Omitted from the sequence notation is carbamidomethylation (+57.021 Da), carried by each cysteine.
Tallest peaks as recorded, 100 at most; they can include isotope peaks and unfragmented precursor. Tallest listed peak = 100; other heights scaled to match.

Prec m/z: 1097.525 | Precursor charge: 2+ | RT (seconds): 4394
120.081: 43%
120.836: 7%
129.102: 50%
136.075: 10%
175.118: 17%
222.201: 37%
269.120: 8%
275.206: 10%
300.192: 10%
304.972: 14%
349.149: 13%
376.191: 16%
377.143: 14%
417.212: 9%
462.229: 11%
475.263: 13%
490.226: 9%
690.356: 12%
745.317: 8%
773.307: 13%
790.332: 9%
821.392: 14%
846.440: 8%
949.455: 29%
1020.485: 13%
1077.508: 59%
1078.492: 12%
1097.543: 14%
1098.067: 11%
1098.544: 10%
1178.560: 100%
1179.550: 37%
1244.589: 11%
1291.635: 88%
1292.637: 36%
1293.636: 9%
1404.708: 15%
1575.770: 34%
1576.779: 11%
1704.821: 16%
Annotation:
ion	m/z
Imm-F	120.08
y1	175.12
a4	349.15
y3	376.19
b4	377.14
a5	462.23
y4	475.26
b5	490.23
y6	690.36
b8-NH3	773.31
b8	790.33
y7	821.39
y8	949.46
y9	1020.49
y10	1077.51
y11	1178.56
y12	1291.64
y12 isotope	1292.64
y12 2nd isotope	1293.64
y13	1404.71
y15	1575.77
y15 isotope	1576.78
y16	1704.82
Putative peptide: GGDFLEGNIITGAQMSQVNSR, near certain, 99%
PTMs: none
Molecular formula: C91H148N28O33S
Calculated mass: 2193.0484 Da
Bonds covered: 14 of 20
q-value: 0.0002
Precursor neutral mass: 2193.035 Da
Order not shown by the fragments: G1-F4, G7-N8, S16-Q17, N19-S20

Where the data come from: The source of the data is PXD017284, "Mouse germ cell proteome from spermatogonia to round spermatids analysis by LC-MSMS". Sample: Mus musculus. Recorded for this sample: material: male germ cells; fraction: fraction 3. Proteins were cut into peptides with trypsin. The instrument was Q Exactive HF, and the fragmentation method was HCD.